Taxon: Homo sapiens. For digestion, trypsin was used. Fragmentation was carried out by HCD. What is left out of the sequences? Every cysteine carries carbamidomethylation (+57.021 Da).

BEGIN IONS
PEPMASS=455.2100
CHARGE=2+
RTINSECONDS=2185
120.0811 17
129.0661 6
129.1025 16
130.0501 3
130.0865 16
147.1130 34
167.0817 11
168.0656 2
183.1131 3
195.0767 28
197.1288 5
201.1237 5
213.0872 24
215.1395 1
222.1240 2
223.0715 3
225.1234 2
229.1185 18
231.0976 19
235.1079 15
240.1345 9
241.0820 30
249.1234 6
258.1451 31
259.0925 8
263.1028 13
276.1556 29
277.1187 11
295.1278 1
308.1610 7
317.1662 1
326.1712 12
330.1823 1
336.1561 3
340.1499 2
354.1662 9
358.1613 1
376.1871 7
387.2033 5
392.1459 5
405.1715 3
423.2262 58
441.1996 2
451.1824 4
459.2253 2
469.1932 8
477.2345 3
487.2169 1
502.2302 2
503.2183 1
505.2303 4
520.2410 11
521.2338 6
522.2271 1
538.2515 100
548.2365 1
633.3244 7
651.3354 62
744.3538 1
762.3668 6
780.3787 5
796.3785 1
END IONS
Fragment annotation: y_1 at 147.11, y_2 at 276.16, y_3 at 423.23, y_4 at 538.25, y_5 at 651.34, y_5^2+ at 326.17, y_6 at 780.38, b_2 at 259.09, y_1-H2O at 129.10, y_1-NH3 at 130.09, y_2-H2O at 258.15, y_4-H2O at 520.24, y_5-H2O at 633.32, y_5-H2O^2+ at 317.17, y_6-H2O at 762.37, b_2-H2O at 241.08, b_3-H2O at 354.17, b_4-H2O at 469.19, a_2 at 231.10, internal LD-CO at 201.12, internal LD at 229.12, internal DF-CO at 235.11, internal FQ(deam)-CO at 249.12, internal DF at 263.10, internal FQ(deam) at 277.12, internal ELD-H2O at 340.15, internal ELD at 358.16, internal LDF at 376.19, internal DFQ(deam) at 392.15, internal ELDF at 505.23, imm(F) at 120.08
Match: EELDFQ(deam)K, probability 90%
Mods: deamidation on Q6; Formula: C40H60N8O16; Calculated monoisotopic mass: 908.4127 Da; Precursor mass error: -8.0 ppm; Protein: Prelamin-A/C (LMNA, P02545); Species: Homo sapiens; Neutral mass: 908.405 Da